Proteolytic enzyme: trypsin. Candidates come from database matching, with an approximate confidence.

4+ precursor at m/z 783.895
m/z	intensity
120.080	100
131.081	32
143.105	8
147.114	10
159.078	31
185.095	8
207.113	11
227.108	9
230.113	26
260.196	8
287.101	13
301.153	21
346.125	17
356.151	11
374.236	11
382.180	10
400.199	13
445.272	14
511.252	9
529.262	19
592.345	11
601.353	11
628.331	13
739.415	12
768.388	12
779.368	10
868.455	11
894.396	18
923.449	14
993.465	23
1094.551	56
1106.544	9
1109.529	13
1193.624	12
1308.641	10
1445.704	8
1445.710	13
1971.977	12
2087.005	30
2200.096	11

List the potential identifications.
1) SAAAVEVASFLN(+0.98)GNIIEHDVPEEFFANLK - 85%
2) SAAAVEVASFLNGN(+0.98)IIEHDVPEEFFANLK - 5%

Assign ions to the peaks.
| m/z | ion |
|---|---|
| 147.114 | y(1) |
| 260.196 | y(2) |
| 374.236 | y(3) |
| 445.272 | y(4) |
| 592.345 | y(5) |
| 739.415 | y(6) |
| 868.455 | y(7) |
| 1094.551 | y(9) |
| 1193.624 | y(10) |
| 1308.641 | y(11) |
| 1445.704 | y(12) |
| 1971.977 | y(17) |
| 2087.005 | y(18) |
| 2200.096 | y(19) |
| 159.078 | b(2) |
| 230.113 | b(3) |
| 301.153 | b(4) |
| 529.262 | b(6) |
| 628.331 | b(7) |
| 1445.710 | b(15) |
| 779.368 | y(13)-NH3 2+ |
| 511.252 | b(6)-H2O |
| 768.388 | b(9)-H2O |
| 131.081 | a(2) |
| 120.080 | imm(F) |

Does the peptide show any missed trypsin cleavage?
Count: 0.